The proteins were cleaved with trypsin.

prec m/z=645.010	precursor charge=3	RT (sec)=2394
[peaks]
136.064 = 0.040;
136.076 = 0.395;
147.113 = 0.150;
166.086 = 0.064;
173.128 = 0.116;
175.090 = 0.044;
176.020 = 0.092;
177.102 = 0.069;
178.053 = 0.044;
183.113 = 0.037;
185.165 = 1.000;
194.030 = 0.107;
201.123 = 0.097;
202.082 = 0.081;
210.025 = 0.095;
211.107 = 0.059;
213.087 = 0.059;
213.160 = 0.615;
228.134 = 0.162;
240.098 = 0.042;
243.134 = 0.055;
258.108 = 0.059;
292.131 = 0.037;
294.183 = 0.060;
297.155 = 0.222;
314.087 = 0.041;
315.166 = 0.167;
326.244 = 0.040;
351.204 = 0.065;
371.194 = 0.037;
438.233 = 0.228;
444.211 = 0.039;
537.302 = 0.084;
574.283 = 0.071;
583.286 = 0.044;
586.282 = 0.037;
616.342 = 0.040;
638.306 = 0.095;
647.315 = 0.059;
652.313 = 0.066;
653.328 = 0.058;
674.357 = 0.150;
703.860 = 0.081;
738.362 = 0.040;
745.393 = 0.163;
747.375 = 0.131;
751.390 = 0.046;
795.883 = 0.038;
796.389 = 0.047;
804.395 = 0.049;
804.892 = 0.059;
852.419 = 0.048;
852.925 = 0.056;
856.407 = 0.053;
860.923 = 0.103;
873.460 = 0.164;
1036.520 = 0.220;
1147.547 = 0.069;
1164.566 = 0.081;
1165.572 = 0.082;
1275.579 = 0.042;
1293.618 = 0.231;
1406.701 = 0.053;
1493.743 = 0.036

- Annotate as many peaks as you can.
  147.113,y1
294.183,y2
351.204,y3
438.233,y4
537.302,y5
674.357,y6
745.393,y7
873.460,y8
1036.520,y9
1164.566,y10
1293.618,y11
647.315,y11++
1406.701,y12
703.860,y12++
1493.743,y13
747.375,y13++
804.395,y14++
860.923,y15++
213.160,b2
326.244,b3
211.107,y4-NH3++
1147.547,y10-NH3
574.283,y10-NH3++
638.306,y11-H2O++
738.362,y13-H2O++
795.883,y14-NH3++
852.419,y15-NH3++
185.165,a2
173.128,int SI-CO
183.113,int SI-H2O
201.123,int SI
202.082,int NS
228.134,int LN
240.098,int EQ-H2O
243.134,int IE
258.108,int EQ
292.131,int QY
297.155,int LNS-H2O
315.166,int LNS
371.194,int IEQ
444.211,int NSIE
136.076,Y immonium
796.389,y14-NH3++ 13C
804.892,y14++ 13C
852.925,y15-NH3++ 13C
1165.572,y10 13C

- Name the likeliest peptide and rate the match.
  #1 IVLNSIEQYQAHVSGFK, probability 0.99

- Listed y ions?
  y1, y2, y3, y4, y5, y6, y7, y8, y9, y10, y11, y12, y13, y14 and y15.